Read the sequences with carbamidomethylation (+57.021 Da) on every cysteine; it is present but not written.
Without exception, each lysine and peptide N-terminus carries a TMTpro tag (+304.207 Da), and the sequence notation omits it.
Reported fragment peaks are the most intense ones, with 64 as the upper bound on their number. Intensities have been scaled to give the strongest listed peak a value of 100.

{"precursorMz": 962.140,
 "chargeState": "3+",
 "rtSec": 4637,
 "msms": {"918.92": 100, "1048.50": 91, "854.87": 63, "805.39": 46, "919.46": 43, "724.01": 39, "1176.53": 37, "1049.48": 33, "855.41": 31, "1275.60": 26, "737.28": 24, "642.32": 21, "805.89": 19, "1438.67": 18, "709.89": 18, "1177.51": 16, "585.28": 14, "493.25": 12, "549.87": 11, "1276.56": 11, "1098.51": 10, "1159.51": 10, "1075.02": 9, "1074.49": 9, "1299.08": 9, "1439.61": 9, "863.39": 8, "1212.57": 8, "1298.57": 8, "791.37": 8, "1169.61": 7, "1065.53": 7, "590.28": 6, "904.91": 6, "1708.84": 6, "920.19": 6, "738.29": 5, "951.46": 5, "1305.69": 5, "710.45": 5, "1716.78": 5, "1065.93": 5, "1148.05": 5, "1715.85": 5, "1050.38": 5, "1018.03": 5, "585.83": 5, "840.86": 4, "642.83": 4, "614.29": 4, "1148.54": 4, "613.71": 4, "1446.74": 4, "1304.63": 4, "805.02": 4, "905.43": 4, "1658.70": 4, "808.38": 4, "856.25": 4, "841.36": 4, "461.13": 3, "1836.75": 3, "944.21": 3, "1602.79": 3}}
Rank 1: IEHDGELAGGYYVQPTIFEGDNR (confidence 0.99)
Modified residues: only the fixed ones
Calculated monoisotopic mass: 2883.4000 Da
Matched intensity: 75%
Cleavages seen: 15 of 22
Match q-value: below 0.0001
Assigned peaks:
461.13,y4
493.25,b6++
549.87,b7++
585.28,b8++
590.28,y5
613.71,b9++
642.32,b10++
724.01,b11++
737.28,y6
738.29,y6 isotope
805.39,b12++
854.87,b13++
918.92,b14++
951.46,y8
1018.03,b16++
1048.50,y9
1049.48,y9 isotope
1065.53,b17-H2O++
1075.02,b17++
1098.51,b7
1148.05,b18++
1159.51,y10-NH3
1169.61,b8
1176.53,y10
1177.51,y10 isotope
1212.57,b19++
1275.60,y11
1276.56,y11 isotope
1299.08,b21++
1438.67,y12
1439.61,y12 isotope
1446.74,b11
1658.70,y14
1708.84,b13
1715.85,y15
1716.78,y15 isotope
1836.75,b14

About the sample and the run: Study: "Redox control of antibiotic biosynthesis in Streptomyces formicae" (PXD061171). The sample was sourced from Streptomyces formicae. Recorded for this sample: material: whole-cell biomass; medium: SFM agar; time: 5 days growth. Proteins were proteolysed with trypsin. The fragmentation method was CID, and the measurements were made on Orbitrap Eclipse. Fragment m/z values are accurate only to about 0.5.